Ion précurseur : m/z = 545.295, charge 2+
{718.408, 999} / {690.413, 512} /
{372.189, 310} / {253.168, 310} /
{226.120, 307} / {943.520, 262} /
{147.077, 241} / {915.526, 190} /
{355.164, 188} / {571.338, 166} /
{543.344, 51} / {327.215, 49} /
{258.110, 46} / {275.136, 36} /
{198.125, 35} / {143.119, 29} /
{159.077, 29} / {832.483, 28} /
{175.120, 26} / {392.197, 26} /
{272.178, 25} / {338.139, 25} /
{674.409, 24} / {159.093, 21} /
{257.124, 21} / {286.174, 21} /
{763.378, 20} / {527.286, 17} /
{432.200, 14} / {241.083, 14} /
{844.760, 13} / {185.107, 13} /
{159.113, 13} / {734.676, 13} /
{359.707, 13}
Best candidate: (cam)-IRPFFPQQ (70%); none of these (30%)
Observed mass: 1088.575 Da
Ions assigned: 143.119 a1 | 147.077 y1 | 198.125 int PQ-CO | 226.120 int PQ | 257.124 y2-H2O | 258.110 y2-NH3 | 275.136 y2 | 286.174 b4++ | 327.215 b2 | 355.164 y3-NH3 | 359.707 b5++ | 372.189 y3 | 392.197 int PFF | 543.344 a4 | 571.338 b4 | 690.413 a5 | 718.408 b5 | 763.378 y6 | 915.526 a7 | 943.520 b7

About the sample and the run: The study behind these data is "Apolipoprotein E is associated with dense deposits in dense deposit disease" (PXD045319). The analysed material came from Homo sapiens. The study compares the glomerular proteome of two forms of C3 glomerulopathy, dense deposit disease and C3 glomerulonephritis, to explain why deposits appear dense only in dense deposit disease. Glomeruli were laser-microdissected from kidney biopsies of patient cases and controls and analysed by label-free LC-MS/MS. Proteolysis: trypsin.